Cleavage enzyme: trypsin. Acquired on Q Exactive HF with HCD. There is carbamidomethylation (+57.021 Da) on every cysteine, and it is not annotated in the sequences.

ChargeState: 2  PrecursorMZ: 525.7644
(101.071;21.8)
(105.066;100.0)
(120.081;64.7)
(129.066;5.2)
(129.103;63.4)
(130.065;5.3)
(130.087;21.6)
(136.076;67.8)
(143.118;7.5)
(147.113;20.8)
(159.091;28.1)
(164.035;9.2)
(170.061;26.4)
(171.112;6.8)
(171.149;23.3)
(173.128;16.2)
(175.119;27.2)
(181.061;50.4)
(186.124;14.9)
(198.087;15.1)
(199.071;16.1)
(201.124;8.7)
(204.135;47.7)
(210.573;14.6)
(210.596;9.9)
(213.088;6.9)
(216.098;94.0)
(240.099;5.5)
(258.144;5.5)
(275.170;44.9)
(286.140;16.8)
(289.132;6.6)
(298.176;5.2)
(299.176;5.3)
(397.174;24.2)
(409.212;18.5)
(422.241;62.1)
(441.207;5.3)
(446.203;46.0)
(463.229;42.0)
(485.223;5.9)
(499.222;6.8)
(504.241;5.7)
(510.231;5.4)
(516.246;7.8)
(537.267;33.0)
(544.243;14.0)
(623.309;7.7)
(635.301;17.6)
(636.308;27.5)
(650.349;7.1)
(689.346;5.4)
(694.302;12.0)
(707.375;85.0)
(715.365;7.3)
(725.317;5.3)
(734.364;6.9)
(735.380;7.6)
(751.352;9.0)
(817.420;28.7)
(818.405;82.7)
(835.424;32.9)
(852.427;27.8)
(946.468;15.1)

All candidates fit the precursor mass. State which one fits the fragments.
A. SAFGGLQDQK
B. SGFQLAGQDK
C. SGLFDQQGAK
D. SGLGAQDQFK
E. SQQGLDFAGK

E, peptide SQQGLDFAGK.

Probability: 0.99
Annotation: 147.113 = y1, 204.135 = y2, 275.170 = y3, 422.241 = y4, 537.267 = y5, 650.349 = y6, 707.375 = y7, 835.424 = y8, 216.098 = b2, 129.103 = y1-H2O, 130.087 = y1-NH3, 186.124 = y2-H2O, 258.144 = y3-NH3, 817.420 = y8-H2O, 818.405 = y8-NH3, 409.212 = y8-H2O^2, 946.468 = y9-NH3, 198.087 = b2-H2O, 199.071 = b2-NH3, 129.066 = internal AG, 143.118 = internal GL-CO, 171.112 = internal GL, 286.140 = internal GLD, 101.071 = immonium Q, 120.081 = immonium F